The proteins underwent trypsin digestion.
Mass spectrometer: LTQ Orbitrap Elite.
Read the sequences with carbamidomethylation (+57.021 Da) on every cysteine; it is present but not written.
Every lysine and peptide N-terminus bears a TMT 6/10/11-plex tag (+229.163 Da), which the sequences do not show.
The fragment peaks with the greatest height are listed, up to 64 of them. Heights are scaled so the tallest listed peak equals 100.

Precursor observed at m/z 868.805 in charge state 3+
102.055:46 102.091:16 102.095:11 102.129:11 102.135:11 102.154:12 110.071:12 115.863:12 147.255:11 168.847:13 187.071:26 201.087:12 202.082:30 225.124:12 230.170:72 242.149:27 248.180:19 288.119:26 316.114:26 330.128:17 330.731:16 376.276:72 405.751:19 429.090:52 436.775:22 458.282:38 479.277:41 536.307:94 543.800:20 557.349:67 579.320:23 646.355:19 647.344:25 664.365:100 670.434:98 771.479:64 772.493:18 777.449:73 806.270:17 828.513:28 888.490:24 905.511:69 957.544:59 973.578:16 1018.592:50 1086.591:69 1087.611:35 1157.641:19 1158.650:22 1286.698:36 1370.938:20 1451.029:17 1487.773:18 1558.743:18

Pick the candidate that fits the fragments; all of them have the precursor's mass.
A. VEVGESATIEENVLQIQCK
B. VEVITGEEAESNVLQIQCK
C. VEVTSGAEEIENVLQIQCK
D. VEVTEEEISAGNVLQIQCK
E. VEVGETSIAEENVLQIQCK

The answer is B.

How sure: 99%
Peak labels: 376.276 is y1; 536.307 is y2; 664.365 is y3; 777.449 is y4; 905.511 is y5; 1018.592 is y6; 458.282 is b2; 557.349 is b3; 670.434 is b4; 771.479 is b5; 828.513 is b6; 957.544 is b7; 1086.591 is b8; 646.355 is y3-H2O; 647.344 is y3-NH3; 888.490 is y5-NH3; 187.071 is internal-GE; 201.087 is internal-EA; 202.082 is internal-SN; 242.149 is internal-LQ; 288.119 is internal-TGE; 316.114 is internal-GEE; 330.128 is internal-EEA; 102.055 is immonium E; 230.170 is whole tag